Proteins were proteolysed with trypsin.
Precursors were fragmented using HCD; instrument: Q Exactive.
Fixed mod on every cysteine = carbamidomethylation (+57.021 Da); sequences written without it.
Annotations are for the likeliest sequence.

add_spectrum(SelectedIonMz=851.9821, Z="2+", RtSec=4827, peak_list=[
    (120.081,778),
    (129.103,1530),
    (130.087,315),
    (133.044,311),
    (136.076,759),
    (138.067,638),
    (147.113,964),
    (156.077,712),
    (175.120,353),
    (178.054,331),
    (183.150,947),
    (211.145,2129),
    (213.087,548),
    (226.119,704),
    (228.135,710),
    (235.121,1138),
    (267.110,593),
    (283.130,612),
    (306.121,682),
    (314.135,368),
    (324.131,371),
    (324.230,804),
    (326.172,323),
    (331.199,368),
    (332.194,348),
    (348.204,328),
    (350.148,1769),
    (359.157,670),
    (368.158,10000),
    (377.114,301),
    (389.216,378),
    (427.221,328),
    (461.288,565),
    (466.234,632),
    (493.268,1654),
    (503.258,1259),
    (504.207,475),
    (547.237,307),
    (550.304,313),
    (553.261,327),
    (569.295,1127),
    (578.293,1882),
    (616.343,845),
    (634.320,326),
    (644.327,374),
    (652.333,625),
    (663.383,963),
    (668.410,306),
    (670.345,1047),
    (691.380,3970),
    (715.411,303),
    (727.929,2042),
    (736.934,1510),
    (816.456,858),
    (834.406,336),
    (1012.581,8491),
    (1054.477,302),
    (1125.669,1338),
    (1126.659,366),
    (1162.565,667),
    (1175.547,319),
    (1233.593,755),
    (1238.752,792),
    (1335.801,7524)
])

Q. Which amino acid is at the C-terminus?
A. Lysine [K].

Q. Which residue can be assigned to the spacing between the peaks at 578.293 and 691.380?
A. The peaks are 113.087 apart, matching leucine or isoleucine (L/I) with residue mass 113.084.

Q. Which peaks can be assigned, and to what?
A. 147.11 [y1+ +K], 332.19 [y3+ +GQ], 389.22 [y4+ +G], 503.26 [y5+ +N], 616.34 [y6+ +I], 715.41 [y7+ +V], 816.46 [y8+ +T], 1012.58 [y10+ +PV], 1125.67 [y11+ +L], 1238.75 [y12+ +L], 1335.80 [y13+ +P], 668.41 [y13++], 736.93 [y14++ +H], 368.16 [b3+ +TEH], 578.29 [b5+ +PL], 691.38 [b6+ +L], 129.10 [y1-H2O+], 130.09 [y1-NH3+], 727.93 [y14-H2O++], 213.09 [b2-H2O+], 350.15 [b3-H2O+], 550.30 [a5+], 663.38 [a6+], 183.15 [int. PL-CO], 211.15 [int. PL], 228.14 [int. IN], 235.12 [int. HP], 267.11 [int. EH], 324.23 [int. PLL], 348.20 [int. HPL], 461.29 [int. HPLL]

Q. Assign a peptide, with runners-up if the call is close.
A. TEHPLLPVTVINGGQK
Reliability: 99%

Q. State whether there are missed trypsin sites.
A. No.

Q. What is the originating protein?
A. Gelsolin-like domain-containing protein (NEMVEDRAFT_v1g243391, A7S7K4), residues 343 to 358.